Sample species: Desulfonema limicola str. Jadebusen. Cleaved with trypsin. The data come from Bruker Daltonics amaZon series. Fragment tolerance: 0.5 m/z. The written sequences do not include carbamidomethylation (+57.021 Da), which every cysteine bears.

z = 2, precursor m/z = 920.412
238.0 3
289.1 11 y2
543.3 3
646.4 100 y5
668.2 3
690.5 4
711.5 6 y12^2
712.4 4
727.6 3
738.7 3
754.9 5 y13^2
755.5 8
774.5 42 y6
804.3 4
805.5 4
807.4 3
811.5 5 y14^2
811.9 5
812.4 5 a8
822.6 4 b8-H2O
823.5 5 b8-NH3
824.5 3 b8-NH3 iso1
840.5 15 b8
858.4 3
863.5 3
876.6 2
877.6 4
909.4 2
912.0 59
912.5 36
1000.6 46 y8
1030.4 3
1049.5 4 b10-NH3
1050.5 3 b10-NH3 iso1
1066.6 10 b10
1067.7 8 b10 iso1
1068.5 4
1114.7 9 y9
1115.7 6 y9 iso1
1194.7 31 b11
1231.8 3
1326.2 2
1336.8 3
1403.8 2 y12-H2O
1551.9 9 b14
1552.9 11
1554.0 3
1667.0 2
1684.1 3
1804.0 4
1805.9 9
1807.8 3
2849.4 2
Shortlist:
1) AFISSGYNPEKPMENR [99%]
PTMs: none
Formula: C80H122N22O26S
Explained intensity: 61%
Bond coverage: 8 of 15
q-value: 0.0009
Protein match: Sulfite reductase, dissimilatory-type, subunit beta (dsrB, A0A975GFU4)
Protein positions: 2-17
Species: Desulfonema limicola
Neutral mass: 1838.809 Da